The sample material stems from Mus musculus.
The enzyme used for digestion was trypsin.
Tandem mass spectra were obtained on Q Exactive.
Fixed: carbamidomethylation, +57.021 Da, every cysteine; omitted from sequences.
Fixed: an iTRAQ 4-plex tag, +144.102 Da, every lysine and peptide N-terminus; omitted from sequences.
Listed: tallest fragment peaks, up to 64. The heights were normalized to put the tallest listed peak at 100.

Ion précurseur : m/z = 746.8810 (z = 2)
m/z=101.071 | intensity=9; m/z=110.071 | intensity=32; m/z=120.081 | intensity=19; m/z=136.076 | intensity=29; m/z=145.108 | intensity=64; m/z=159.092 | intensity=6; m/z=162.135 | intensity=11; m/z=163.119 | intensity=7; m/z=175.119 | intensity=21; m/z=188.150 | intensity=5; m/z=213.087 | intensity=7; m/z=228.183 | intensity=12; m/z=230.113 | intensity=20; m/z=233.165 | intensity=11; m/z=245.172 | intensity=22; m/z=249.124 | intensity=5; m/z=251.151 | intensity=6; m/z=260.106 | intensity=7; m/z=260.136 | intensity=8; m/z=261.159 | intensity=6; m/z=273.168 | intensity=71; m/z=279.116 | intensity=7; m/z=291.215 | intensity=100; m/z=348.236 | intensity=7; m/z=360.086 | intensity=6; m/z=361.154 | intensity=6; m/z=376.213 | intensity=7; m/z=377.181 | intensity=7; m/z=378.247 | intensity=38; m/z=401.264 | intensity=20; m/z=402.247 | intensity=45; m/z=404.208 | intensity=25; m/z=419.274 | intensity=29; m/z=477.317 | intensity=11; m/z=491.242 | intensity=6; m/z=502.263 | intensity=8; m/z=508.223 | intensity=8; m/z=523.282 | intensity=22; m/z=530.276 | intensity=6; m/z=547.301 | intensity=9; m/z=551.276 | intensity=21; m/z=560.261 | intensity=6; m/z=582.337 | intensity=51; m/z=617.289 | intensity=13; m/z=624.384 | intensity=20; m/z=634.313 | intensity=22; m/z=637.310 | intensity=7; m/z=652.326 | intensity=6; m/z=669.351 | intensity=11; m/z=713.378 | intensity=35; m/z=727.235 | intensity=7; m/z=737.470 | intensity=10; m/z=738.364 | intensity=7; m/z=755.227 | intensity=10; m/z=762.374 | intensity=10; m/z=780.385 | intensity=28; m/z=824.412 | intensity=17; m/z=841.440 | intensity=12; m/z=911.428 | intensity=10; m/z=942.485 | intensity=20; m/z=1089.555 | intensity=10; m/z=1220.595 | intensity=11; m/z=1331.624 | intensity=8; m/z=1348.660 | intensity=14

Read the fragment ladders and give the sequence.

Neutral mass 1491.747 Da (precursor m/z 746.8810, 2+).

y ions, from the C-terminus, starting at water plus a proton (19.018):
y1 291.215: +272.197 = K(+144.10)
y2 419.274: +128.059 = Q
y3 582.337: +163.063 = Y
y4 713.378: +131.041 = M
y5 841.440: +128.062 = Q
y6 942.485: +101.045 = T
y7 1089.555: +147.070 = F
y8 1220.595: +131.040 = M
Last y ion to MH+: 272.16 = Q with the terminal +144.10

The b series is read from the N-terminus and starts from a proton (1.007):
b1 273.168: +272.161 = Q with the terminal +144.10
b2 404.208: +131.040 = M
b3 551.276: +147.068 = F
b4 652.326: +101.050 = T
b5 780.385: +128.059 = Q
b6 911.428: +131.043 = M
Beyond the last b ion, up to the whole peptide (MH+, less water): 563.32 = a stretch of undetermined residues

QMFTQMYQK matches; calculated mass 1491.746 Da.

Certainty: 99%
Ions assigned: 291.215 y1, 419.274 y2, 582.337 y3, 713.378 y4, 841.440 y5, 942.485 y6, 1089.555 y7, 1220.595 y8, 273.168 b1, 404.208 b2, 551.276 b3, 652.326 b4, 780.385 b5, 911.428 b6, 401.264 y2-18, 402.247 y2-17, 824.412 y5-17, 634.313 b4-18, 762.374 b5-18, 245.172 a1, 376.213 a2, 523.282 a3, 738.364 precursor-17^2+, 230.113 int(TQ), 249.124 int(FT), 260.106 int(QM), 279.116 int(MF), 361.154 int(TQM), 377.181 int(FTQ), 508.223 int(MFTQ), 101.071 imm(Q), 120.081 imm(F), 136.076 imm(Y), 145.108 intact tag